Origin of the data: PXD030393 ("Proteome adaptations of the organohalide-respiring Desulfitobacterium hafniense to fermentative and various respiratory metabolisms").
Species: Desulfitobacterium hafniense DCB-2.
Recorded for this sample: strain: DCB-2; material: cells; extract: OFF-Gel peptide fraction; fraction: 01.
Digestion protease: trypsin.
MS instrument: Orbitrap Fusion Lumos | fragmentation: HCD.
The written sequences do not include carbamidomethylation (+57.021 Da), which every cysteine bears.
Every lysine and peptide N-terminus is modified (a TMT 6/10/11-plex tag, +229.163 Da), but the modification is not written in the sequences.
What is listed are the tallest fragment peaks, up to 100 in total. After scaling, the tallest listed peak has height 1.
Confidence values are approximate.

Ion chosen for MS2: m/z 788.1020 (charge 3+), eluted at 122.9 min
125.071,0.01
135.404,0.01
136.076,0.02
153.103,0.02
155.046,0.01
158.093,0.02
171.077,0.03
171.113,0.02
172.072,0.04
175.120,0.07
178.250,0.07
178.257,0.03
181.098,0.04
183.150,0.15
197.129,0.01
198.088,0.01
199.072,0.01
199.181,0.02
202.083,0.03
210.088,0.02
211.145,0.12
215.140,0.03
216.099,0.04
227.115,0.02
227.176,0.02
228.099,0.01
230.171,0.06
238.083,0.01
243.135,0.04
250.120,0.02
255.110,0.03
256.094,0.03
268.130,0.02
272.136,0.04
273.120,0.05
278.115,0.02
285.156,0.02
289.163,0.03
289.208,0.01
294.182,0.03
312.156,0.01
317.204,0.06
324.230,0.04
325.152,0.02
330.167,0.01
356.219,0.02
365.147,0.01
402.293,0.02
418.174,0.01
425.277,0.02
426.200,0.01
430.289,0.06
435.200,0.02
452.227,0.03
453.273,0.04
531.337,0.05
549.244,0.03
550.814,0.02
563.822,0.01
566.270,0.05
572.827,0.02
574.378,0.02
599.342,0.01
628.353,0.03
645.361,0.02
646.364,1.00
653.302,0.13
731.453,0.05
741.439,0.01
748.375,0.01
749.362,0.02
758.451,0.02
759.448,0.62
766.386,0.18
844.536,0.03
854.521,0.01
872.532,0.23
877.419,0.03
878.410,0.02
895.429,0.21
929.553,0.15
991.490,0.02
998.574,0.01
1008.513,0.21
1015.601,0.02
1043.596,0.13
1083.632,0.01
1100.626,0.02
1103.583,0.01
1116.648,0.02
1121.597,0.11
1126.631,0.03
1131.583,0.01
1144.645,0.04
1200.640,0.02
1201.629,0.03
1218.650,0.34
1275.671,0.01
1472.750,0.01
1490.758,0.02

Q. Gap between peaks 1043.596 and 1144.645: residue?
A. The observed gap, 101.049, agrees with the residue mass of threonine (T), 101.048.

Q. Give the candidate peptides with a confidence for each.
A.
* SLTDLIGNTPLLELSNYNR | 0.99

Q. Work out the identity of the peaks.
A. imm Y (136.076), y_1-NH3 (158.093), IG internal (171.113), GN internal (172.072), y_1 (175.120), PL-CO internal (183.150), LT-H2O internal (197.129), NT-H2O internal (198.088), LI-CO internal (199.181), SN internal (202.083), PL internal (211.145), LT internal (215.140), NT internal (216.099), LI internal (227.176), intact tag (230.171), LE internal (243.135), NY-CO internal (250.120), GNT-H2O internal (255.110), y_2-NH3 (272.136), GNT internal (273.120), NY internal (278.115), IGN internal (285.156), y_2 (289.163), a_1 (289.208), LTD-H2O internal (312.156), b_1 (317.204), PLL internal (324.230), LTD internal (330.167), LLE internal (356.219), SNY internal (365.147), a_2 (402.293), TPLL internal (425.277), b_2 (430.289), y_3-NH3 (435.200), y_3 (452.227), PLLE internal (453.273), b_3 (531.337), y_4-NH3 (549.244), y_4 (566.270), b_4-H2O (628.353), b_4 (646.364), y_5 (653.302), a_5 (731.453), b_5-H2O (741.439), y_6-H2O (748.375), y_6-NH3 (749.362), b_5 (759.448), y_6 (766.386), a_6 (844.536), b_6-H2O (854.521), b_6 (872.532), y_7-H2O (877.419), y_7-NH3 (878.410), y_7 (895.429), b_7 (929.553), y_8-NH3 (991.490), y_8 (1008.513), a_8 (1015.601), b_8 (1043.596), y_9-H2O (1103.583), a_9 (1116.648), y_9 (1121.597), b_9-H2O (1126.631), b_9 (1144.645), y_10-H2O (1200.640), y_10-NH3 (1201.629), y_10 (1218.650), y_13-H2O (1472.750), y_13 (1490.758)

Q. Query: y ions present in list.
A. y1, y2, y3, y4, y5, y6, y7, y8, y9, y10 and y13.